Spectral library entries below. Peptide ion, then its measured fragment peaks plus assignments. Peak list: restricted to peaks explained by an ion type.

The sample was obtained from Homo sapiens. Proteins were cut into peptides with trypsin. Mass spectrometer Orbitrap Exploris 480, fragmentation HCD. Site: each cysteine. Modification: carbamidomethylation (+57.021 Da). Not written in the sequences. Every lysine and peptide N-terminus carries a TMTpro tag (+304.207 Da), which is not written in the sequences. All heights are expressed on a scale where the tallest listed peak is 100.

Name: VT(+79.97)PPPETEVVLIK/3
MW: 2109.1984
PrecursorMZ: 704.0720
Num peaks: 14
305.215 31 cleaved tag
376.285 7 a(1)
404.282 14 b(1)
451.320 100 y(1)
487.320 79 b(2)-H3PO4
564.404 76 y(2)
584.370 22 b(3)-H3PO4
585.299 15 b(2)
651.301 7 int(PPPETE)
677.486 36 y(3)
682.349 8 b(3)
776.555 24 y(4)
779.403 9 b(4)
1005.506 13 b(6)
Chance of being right: 0.99

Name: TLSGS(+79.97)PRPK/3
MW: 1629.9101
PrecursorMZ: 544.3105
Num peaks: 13
274.690 6 y(2)^2
305.215 13 cleaved tag
401.267 100 y(4)^2
406.262 15 b(1)
451.320 18 y(1)
493.292 13 b(7)-H3PO4^2
511.652 90 precursor-H3PO4^3
519.346 12 b(2)
548.373 59 y(2)
606.379 14 b(3)
663.399 7 b(4)
732.421 61 b(5)-H3PO4
1014.603 5 y(7)-H3PO4
Chance of being right: 0.99